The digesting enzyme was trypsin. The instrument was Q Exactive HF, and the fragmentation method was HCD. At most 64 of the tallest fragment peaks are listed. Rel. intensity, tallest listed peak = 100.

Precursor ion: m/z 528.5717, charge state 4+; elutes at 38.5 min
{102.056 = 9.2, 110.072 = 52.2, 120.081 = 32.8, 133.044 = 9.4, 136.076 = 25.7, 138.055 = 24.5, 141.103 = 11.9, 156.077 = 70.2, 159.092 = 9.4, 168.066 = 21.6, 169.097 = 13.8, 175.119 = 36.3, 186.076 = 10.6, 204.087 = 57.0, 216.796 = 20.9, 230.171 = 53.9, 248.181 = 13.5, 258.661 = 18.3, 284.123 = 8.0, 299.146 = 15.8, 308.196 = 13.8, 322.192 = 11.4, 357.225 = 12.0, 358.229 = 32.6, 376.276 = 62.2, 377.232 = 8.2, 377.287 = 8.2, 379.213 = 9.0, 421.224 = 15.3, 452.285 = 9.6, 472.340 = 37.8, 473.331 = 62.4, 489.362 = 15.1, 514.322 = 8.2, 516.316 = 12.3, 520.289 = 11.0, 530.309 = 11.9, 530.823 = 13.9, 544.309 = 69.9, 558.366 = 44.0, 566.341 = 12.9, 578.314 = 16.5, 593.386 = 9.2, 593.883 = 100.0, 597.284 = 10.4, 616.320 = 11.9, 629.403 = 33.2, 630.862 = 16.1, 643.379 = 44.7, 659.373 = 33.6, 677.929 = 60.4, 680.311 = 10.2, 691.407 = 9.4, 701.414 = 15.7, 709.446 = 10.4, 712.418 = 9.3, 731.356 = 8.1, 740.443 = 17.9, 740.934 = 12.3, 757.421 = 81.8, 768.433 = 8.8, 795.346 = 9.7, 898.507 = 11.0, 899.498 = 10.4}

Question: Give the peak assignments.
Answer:
* 141.10 = internal PA-28
* 159.09 = Imm-W
* 169.10 = internal PA
* 230.17 = tag ion
* 358.23 = b1
* 376.28 = y1
* 452.29 = y9^3
* 472.34 = y4^2
* 473.33 = y2
* 516.32 = a2
* 544.31 = b2
* 558.37 = y6^2
* 593.88 = y7^2
* 629.40 = y8^2
* 643.38 = b3
* 677.93 = y9^2
* 757.42 = b4

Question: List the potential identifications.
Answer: [TMT6plex]-QWVNPAAGDK[TMT6plex]LPK[TMT6plex] 99%

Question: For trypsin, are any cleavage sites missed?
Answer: Missed after K10; count 1.

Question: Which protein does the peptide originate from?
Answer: Haptoglobin (Hp, P06866), residues 73 to 85.